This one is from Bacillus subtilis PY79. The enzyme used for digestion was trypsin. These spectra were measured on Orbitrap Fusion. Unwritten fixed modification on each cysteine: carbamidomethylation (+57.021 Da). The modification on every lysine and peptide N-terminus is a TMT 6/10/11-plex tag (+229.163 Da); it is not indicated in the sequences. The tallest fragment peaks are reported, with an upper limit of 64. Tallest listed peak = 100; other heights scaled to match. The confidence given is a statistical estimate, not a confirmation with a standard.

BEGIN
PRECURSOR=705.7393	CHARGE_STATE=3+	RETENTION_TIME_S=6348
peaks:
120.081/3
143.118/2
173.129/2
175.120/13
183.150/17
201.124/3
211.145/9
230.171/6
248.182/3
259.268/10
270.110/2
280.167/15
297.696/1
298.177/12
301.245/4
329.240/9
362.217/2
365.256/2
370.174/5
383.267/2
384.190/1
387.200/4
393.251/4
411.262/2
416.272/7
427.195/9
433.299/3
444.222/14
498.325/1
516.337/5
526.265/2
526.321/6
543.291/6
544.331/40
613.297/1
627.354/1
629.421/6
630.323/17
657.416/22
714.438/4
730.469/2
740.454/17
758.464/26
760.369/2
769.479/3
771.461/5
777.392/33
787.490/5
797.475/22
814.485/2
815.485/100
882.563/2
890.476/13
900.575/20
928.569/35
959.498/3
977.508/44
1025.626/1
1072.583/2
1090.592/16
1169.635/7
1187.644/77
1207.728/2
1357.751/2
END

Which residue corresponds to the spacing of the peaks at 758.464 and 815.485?
The step is 57.021; glycine (G) has residue mass 57.021 and matches it.

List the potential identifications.
VSQLTGIPLSIFSVGPDR
Estimated confidence: high

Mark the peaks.
120.081 -> immonium F, 173.129 -> internal-LS-CO, 175.120 -> y1, 183.150 -> internal-IP-CO, 201.124 -> internal-LS, 211.145 -> internal-IP, 230.171 -> cleaved tag, 270.110 -> internal-GPD, 280.167 -> internal-PLS-H2O, 298.177 -> internal-PLS, 301.245 -> a1, 329.240 -> b1, 370.174 -> y3-NH3, 387.200 -> y3, 411.262 -> internal-IPLS, 416.272 -> b2, 427.195 -> y4-NH3, 444.222 -> y4, 516.337 -> a3, 526.265 -> y5-NH3, 526.321 -> b3-H2O, 543.291 -> y5, 544.331 -> b3, 613.297 -> y6-NH3, 629.421 -> a4, 630.323 -> y6, 657.416 -> b4, 730.469 -> a5, 740.454 -> b5-H2O, 758.464 -> b5, 760.369 -> y7-NH3, 777.392 -> y7, 787.490 -> a6, 797.475 -> b6-H2O, 815.485 -> b6, 890.476 -> y8, 900.575 -> a7, 928.569 -> b7, 959.498 -> y9-H2O, 977.508 -> y9, 1025.626 -> b8, 1072.583 -> y10-H2O, 1090.592 -> y10, 1169.635 -> y11-H2O, 1187.644 -> y11, 1207.728 -> b10-H2O, 1357.751 -> y13